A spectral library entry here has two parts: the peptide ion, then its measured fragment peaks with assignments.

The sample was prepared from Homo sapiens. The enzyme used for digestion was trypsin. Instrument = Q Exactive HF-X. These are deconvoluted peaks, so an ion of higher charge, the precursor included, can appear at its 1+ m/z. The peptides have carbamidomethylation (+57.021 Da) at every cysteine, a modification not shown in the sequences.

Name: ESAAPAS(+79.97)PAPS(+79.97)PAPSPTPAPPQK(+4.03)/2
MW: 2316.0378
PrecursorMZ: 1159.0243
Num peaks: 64
238.120 18
335.171 12
336.093 16
341.183 9
376.251 7 y3
406.210 30
414.265 22
427.302 12
431.270 7
432.276 52
473.303 100 y4
476.193 8
504.186 34 internal PAS(+79.97)PA
578.258 8
596.267 9 b7-H3PO4
613.364 12
628.399 9
641.392 29 y6
670.264 16
742.409 10
746.350 12
756.335 7
764.355 37 b9-H3PO4
812.406 9 y16++
820.857 10
838.350 10
839.500 22 y8
869.845 12
885.429 10
894.389 8
938.161 9
959.149 8
966.469 9 y20-H3PO4++
969.882 10
983.419 8
1023.584 75 y10
1052.505 7
1061.546 10
1061.972 9
1101.010 8
1191.667 66 y12
1209.538 9
1220.534 10
1280.077 10
1288.692 13
1289.085 9
1289.626 13
1329.562 8
1357.743 86 y14-H3PO4
1358.764 50
1400.650 16
1455.720 92 y14
1498.612 11
1525.833 12 y16-H3PO4
1526.806 12
1594.855 18
1623.818 12 y16
1657.720 11
1692.832 26 y17-H3PO4
1762.949 42
1860.919 79 y19-H3PO4
1958.912 23 y19
2462.164 25
2479.199 13
Posterior probability: 0.99